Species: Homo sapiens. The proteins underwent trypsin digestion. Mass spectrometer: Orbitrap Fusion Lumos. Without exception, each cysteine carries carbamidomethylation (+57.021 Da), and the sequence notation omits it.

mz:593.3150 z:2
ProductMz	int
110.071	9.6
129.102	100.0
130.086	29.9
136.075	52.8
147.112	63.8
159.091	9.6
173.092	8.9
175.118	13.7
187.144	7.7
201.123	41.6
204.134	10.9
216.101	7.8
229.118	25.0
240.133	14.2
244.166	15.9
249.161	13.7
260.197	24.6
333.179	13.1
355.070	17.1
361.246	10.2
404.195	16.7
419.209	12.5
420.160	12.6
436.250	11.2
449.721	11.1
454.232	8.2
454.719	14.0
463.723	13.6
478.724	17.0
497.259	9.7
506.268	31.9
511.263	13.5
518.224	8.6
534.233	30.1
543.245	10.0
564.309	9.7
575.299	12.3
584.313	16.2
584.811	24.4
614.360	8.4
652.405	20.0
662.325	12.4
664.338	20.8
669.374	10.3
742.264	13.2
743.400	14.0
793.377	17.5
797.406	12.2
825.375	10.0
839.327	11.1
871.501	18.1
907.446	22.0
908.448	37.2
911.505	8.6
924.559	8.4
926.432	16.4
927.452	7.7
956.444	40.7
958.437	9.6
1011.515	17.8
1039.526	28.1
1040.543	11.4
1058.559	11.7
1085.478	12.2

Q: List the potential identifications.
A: RFDDKYTLK (prob. 0.99)

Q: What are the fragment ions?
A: {"129.102": "y1-H2O", "130.086": "y1-NH3", "136.075": "immonium Y", "147.112": "y1", "260.197": "y2", "361.246": "y3", "404.195": "b6-H2O 2+", "419.209": "b3", "454.719": "b7-H2O 2+", "463.723": "b7 2+", "506.268": "y8-H2O 2+", "511.263": "b8-H2O 2+", "534.233": "b4", "584.313": "precursor-H2O 2+", "584.811": "precursor-NH3 2+", "652.405": "y5", "662.325": "b5", "825.375": "b6", "926.432": "b7", "1011.515": "y8-H2O", "1039.526": "b8"}

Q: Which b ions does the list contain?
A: b3, b4, b5, b6, b7 and b8.

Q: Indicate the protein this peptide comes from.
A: Signal peptidase complex subunit 2 (SPCS2, Q15005), residues 165 to 173.

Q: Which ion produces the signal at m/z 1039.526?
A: The peak at m/z 1039.526 is the ion b8, which here means the first 8 residues (RFDDKYTL), charge 1+.

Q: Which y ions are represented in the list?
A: y1, y2, y3 and y5.